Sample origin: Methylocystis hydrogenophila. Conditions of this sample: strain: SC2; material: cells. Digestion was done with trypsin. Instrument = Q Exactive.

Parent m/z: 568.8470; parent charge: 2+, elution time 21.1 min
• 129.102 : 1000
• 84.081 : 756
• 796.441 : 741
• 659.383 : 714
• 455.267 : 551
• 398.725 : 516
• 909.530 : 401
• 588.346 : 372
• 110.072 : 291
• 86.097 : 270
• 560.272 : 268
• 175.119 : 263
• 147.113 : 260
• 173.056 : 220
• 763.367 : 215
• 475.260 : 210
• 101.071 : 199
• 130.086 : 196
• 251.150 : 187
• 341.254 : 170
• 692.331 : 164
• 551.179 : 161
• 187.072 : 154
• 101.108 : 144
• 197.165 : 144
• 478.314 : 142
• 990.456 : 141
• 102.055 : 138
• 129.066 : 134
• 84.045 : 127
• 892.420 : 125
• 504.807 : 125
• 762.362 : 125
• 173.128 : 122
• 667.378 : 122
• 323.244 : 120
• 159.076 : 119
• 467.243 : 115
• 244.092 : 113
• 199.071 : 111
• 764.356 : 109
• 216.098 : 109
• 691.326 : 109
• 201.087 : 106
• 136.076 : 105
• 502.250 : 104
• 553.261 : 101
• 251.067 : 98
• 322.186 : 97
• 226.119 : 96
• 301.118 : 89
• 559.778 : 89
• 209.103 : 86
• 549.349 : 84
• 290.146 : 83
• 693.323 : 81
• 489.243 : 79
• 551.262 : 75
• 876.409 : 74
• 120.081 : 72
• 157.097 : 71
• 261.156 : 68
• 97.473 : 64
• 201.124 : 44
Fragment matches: y1 at 175.119, y5 at 475.260, y6 at 588.346, y7 at 659.383, y8 at 796.441, y8^2 at 398.725, y9 at 909.530, y9^2 at 455.267, y10^2 at 504.807, b3 at 341.254, b4 at 478.314, b5 at 549.349, b3-H2O at 323.244, a1 at 101.108, int. HA at 209.103, int. IH at 251.150, int. IHA at 322.186, immonium K-NH3 at 84.081, immonium L/I at 86.097, immonium H at 110.072
Call: KVIHALGGSVR (99%)
Molecular formula: C50H89N17O13 | Precursor error: -2.8 ppm | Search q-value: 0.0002